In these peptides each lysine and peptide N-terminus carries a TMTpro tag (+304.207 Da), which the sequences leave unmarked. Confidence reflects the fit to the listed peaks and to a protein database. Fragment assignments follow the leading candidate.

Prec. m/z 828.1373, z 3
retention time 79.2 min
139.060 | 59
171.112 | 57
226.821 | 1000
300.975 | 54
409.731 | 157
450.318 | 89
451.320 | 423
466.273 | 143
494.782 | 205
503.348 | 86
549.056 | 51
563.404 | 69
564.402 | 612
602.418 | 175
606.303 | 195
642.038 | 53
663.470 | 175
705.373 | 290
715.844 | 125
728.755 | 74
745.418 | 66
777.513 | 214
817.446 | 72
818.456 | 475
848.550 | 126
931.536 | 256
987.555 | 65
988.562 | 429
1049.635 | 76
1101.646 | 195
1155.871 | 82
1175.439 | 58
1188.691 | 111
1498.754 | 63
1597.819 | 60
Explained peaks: y1 = 451.320 | y2 = 564.402 | y3 = 663.470 | y4 = 777.513 | y5 = 848.550 | b3 = 606.303 | b4 = 705.373 | b5 = 818.456 | b6 = 931.536 | b7 = 988.562 | b8 = 1101.646 | y17-H2O++ = 987.555 | internal-LG = 171.112
Match: EGDVLLGISTSGNSANVIK
Match probability: 99%
Modified residues: only the fixed ones
Calculated mass: 2481.3936 Da
Precursor mass error: -1.4 ppm
Backbone bonds with an ion: 11 of 18
Precursor neutral mass: 2481.390 Da

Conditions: Enzyme used for proteolysis: trypsin. Instrument | Orbitrap Fusion Lumos.